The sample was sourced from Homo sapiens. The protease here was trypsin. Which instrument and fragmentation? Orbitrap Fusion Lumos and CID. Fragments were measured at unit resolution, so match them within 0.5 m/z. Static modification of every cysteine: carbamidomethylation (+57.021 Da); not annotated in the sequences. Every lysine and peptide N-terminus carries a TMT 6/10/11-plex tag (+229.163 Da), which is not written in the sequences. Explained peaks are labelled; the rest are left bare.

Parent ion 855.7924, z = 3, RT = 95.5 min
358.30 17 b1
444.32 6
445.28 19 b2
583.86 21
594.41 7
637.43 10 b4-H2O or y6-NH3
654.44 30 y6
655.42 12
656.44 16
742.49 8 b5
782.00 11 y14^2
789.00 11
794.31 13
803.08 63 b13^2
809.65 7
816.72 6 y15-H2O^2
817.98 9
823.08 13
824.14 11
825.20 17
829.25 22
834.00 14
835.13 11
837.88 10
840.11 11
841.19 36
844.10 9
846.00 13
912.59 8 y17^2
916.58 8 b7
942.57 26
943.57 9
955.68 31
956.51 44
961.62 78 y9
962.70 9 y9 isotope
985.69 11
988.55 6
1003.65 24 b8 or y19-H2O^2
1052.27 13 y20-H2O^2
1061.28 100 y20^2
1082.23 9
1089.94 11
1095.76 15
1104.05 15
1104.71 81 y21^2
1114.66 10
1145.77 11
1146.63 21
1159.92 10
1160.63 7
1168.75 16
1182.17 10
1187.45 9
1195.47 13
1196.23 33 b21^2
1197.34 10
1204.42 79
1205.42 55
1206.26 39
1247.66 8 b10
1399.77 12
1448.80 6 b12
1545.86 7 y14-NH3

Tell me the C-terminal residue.
Arginine, written R.

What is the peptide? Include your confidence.
QSPLSSSSPFSNRPPLPPTPSR
Match confidence: 99%
Other contenders: none close

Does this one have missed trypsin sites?
It has none.

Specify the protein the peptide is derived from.
WAS/WASL-interacting protein family member 1 (WIPF1, O43516), residues 237 to 258.

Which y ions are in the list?
y6, y9, y14, y17, y20 and y21.

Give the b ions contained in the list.
b1, b2, b5, b7, b10, b12, b13 and b21.